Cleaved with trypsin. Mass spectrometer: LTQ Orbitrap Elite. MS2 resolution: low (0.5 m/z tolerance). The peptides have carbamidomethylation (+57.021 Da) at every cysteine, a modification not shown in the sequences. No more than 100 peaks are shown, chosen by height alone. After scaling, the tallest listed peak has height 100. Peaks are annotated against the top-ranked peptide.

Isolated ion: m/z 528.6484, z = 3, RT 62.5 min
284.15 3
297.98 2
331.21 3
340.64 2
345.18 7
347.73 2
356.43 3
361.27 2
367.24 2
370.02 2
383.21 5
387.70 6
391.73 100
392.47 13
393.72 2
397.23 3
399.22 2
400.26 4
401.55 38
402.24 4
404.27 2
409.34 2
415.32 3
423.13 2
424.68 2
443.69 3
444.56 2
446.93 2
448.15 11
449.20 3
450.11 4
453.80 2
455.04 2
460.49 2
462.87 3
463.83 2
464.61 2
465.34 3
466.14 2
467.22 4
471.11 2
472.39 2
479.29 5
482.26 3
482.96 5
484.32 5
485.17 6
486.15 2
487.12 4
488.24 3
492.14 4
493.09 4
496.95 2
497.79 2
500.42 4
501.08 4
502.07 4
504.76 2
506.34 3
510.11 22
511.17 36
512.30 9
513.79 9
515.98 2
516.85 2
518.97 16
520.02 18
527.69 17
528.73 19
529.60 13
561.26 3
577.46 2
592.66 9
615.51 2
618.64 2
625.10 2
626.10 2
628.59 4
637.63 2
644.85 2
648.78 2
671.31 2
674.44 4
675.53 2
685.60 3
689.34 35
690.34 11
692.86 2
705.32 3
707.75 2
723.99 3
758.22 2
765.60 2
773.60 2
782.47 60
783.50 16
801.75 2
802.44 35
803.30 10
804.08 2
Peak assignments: y(7) (782.47); y(7)(2+) (391.73); y(8)(2+) (448.15); b(7) (689.34); b(8) (802.44); b(8)(2+) (401.55); b(12)(2+) (592.66); b(7) 13C (690.34); y(7) 13C (783.50); b(8) 13C (803.30)
Candidate sequences:
- KFGGEAVIPGNIILR [confident]
Precursor mass error: +2.4 ppm
Intensity explained: 45%
Bonds covered: 3 of 14